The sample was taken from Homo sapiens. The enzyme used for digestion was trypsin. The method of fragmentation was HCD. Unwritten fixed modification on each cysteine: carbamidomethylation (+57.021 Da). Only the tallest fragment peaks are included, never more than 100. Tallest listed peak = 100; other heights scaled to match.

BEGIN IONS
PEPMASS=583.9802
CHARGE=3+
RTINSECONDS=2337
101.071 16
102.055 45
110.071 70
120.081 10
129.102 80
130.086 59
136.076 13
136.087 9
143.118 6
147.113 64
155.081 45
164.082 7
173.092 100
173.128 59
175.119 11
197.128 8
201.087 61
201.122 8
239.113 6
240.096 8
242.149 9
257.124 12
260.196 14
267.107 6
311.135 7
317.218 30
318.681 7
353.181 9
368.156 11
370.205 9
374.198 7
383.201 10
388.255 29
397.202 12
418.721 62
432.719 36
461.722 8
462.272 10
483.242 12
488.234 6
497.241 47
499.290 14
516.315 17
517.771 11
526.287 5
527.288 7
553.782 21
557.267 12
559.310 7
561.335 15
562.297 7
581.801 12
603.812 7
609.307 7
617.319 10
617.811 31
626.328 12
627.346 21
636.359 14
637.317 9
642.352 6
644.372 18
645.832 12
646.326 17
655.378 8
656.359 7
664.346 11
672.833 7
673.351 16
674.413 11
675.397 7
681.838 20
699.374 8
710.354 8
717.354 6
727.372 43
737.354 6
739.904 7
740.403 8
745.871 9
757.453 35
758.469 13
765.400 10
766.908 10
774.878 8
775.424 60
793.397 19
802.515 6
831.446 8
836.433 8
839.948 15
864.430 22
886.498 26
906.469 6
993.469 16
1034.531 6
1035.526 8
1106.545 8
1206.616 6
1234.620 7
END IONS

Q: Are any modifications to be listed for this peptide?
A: No modification to report.

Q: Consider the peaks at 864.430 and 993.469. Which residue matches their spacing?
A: The spacing comes out at 129.039. That corresponds to glutamate (E), residue mass 129.043.

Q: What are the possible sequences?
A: AEAERLGHELQQAGLK
Estimated probability: 0.99

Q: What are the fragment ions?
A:
Q immonium 101.07
E immonium 102.06
H immonium 110.07
y1-H2O 129.10
y1-NH3 130.09
y1 147.11
a2 173.09
b2 201.09
int HE-CO 239.11
int LQ 242.15
int QQ 257.12
y2 260.20
int HE 267.11
y3 317.22
int LQQ 370.21
y4 388.26
b8(2+) 432.72
b9-H2O(2+) 488.23
b9(2+) 497.24
y5-NH3 499.29
y5 516.32
b10(2+) 553.78
b5 557.27
b11(2+) 617.81
y6-NH3 627.35
y6 644.37
b12-H2O(2+) 672.83
b12(2+) 681.84
a7 699.37
b13(2+) 717.35
b7 727.37
b14-NH3(2+) 737.35
y13(2+) 739.90
y13(2+) M+1 740.40
b14(2+) 745.87
y7 757.45
y14-NH3(2+) 766.91
y14(2+) 775.42
a8 836.43
y15(2+) 839.95
b8 864.43
y8 886.50
b9 993.47
a11 1206.62
b11 1234.62